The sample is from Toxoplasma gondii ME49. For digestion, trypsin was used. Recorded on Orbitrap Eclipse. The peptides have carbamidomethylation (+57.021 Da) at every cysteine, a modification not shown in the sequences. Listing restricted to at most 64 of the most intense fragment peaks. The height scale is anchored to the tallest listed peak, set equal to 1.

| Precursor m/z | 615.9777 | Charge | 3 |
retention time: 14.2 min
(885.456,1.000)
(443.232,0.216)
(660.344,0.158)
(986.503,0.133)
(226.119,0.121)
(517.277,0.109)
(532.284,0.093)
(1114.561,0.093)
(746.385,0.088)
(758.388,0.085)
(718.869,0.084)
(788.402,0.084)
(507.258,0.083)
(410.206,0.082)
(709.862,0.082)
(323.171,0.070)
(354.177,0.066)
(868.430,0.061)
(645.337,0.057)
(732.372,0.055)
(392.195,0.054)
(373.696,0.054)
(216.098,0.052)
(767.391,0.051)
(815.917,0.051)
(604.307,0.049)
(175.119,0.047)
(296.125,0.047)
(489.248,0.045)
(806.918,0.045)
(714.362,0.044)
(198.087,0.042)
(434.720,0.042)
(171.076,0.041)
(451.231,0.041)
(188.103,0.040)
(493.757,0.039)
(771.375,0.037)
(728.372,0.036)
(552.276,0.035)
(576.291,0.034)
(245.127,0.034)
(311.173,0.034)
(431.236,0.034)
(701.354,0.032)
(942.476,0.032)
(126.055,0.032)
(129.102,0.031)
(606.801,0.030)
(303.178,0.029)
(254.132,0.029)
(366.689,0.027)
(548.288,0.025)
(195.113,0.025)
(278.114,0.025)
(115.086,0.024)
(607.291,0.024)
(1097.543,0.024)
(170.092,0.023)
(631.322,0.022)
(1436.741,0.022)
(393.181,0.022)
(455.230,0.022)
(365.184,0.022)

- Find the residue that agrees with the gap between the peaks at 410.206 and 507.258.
  The spacing comes out at 97.052. That corresponds to proline (P), residue mass 97.053.

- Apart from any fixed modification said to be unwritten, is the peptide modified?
  The answer is no.

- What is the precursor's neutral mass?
  Multiplying (m/z − 1.00728) by 3 gives a neutral mass of 1844.911 Da.

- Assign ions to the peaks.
  y1 +R 175.119
y2 +Q 303.178
y3 +Q 431.236
y4 +T 532.284
y5 +Q 660.344
y6 +Q 788.402
y7 +P 885.456
y7++ 443.232
y8 +T 986.503
y8++ 493.757
y9 +Q 1114.561
y12 +PPQ 1436.741
y12++ 718.869
y13++ +P 767.391
y14++ +P 815.917
b2 +QS 216.098
b4 +PP 410.206
b5 +P 507.258
b6 +P 604.307
b7 +Q 732.372
y6-NH3 771.375
y7-NH3 868.430
y7-NH3++ 434.720
y9-NH3 1097.543
y12-H2O++ 709.862
y13-H2O++ 758.388
y14-H2O++ 806.918
b2-H2O 198.087
b3-NH3 296.125
b4-H2O 392.195
b4-NH3 393.181
b5-H2O 489.248
b7-H2O 714.362
a2 188.103
internal PP 195.113
internal PQ 226.119
internal PPQ 323.171
internal PQQ 354.177
internal PPQQ 451.231
internal PPPPQ 517.277
internal PPPQQ 548.288
internal PPQQT 552.276
internal PPPPQQ 645.337

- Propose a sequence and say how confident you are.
  QSPPPPQQTPQQTQQR (prob. 99%)

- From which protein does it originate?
  Emp24/gp25L/p24 family protein (TGME49_310750, A0A125YIQ0), residues 269 to 284.

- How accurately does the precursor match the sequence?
  The computed m/z is 615.9783; the error is therefore -0.9 ppm.

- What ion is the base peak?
  m/z 885.456 is y7: the last 7 residues (PQQTQQR), charge 1+.